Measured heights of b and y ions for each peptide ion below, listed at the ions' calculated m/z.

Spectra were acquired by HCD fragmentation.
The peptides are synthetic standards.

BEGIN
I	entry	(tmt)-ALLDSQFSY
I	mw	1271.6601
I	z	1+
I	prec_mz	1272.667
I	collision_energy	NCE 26
# ProductMz RelativeIntensity ion
301.207 0.12 b1
414.291 0.24 b2
527.375 0.32 b3
642.402 1.00 b4
729.434 0.26 b5
857.493 0.70 b6
859.383 0.01 y7
972.467 0.04 y8
1004.561 0.73 b7
1091.593 0.51 b8
END

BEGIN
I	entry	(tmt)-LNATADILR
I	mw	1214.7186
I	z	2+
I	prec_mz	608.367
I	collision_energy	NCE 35
# ProductMz RelativeIntensity ion
175.119 0.97 y1
288.203 0.08 y2
343.254 0.27 b1
401.287 1.00 y3
457.297 0.15 b2
516.314 0.04 y4
528.334 0.12 b3
629.382 0.10 b4
688.399 0.03 y6
700.419 0.07 b5
759.436 0.04 y7
815.446 0.57 b6
873.479 0.11 y8
928.530 0.08 b7
1041.614 0.04 b8
END

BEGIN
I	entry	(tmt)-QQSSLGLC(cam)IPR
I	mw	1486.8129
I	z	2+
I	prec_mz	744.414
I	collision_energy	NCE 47
# ProductMz RelativeIntensity ion
175.119 0.81 y1
272.172 0.88 y2
358.229 1.00 b1
385.256 0.14 y3
486.287 0.48 b2
573.319 0.36 b3
658.370 0.03 y5
660.351 0.69 b4
715.392 0.09 y6
773.435 0.27 b5
828.476 0.05 y7
830.457 0.84 b6
943.541 0.13 b7
1002.540 0.06 y9
1103.572 0.02 b8
1130.599 0.03 y10
END

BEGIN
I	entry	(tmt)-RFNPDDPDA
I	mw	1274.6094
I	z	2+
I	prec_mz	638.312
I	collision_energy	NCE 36
# ProductMz RelativeIntensity ion
205.082 0.01 y2
302.135 0.09 y3
372.721 0.02 b4++
386.271 0.02 b1
417.162 0.01 y4
430.235 0.29 b5++
487.748 1.00 b6++
533.340 0.01 b2
536.275 0.02 b7++
593.788 0.07 b8++
647.383 0.02 b3
859.462 0.02 b5
974.489 0.04 b6
END

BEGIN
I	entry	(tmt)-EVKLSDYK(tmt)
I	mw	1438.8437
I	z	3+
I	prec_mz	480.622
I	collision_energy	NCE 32
# ProductMz RelativeIntensity ion
270.173 0.07 y2++
293.692 0.04 b3++
350.234 0.48 b4++
359.213 0.23 b1
376.276 0.86 y1
393.750 0.24 b5++
451.263 0.40 b6++
458.281 0.41 b2
491.792 0.05 y6++
532.795 0.06 b7++
539.339 1.00 y2
541.326 0.05 y7++
586.376 0.64 b3
654.366 0.50 y3
699.460 0.10 b4
741.398 0.82 y4
854.482 0.11 y5
END

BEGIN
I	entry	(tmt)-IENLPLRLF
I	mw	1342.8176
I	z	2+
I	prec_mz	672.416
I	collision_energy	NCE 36
# ProductMz RelativeIntensity ion
166.086 0.06 y1
279.170 0.05 y2
343.254 0.19 b1
472.297 0.22 b2
533.335 0.57 b7++
586.340 0.60 b3
589.877 0.07 b8++
645.408 0.33 y5
699.424 1.00 b4
758.492 0.10 y6
872.535 0.30 y7
909.561 0.17 b6
1001.578 0.44 y8
END

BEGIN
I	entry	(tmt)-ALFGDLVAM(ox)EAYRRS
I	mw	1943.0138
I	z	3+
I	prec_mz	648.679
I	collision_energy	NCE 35
# ProductMz RelativeIntensity ion
301.207 0.15 b1
326.680 0.23 y5++
414.291 0.15 b2
561.360 0.08 b3
606.314 0.23 y10++
618.381 0.08 b4
733.408 1.00 b5
846.492 0.54 b6
945.561 0.15 b7
END

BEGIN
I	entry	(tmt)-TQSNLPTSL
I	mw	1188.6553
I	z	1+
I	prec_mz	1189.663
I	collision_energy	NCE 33
# ProductMz RelativeIntensity ion
331.218 0.13 b1
417.234 0.10 y4
459.276 0.16 b2
530.318 0.02 y5
546.308 0.14 b3
644.361 0.01 y6
660.351 1.00 b4
773.435 0.93 b5
870.488 0.03 b6
971.536 0.08 b7
1058.568 0.06 b8
END

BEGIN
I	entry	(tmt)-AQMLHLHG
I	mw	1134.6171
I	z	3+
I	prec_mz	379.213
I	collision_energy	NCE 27
# ProductMz RelativeIntensity ion
213.098 0.55 y2
232.124 0.16 y4++
288.666 0.04 y5++
301.207 0.23 b1
326.182 0.19 y3
405.728 0.11 b5++
429.266 1.00 b2
463.241 0.31 y4
560.306 0.54 b3
576.325 0.12 y5
673.390 0.14 b4
END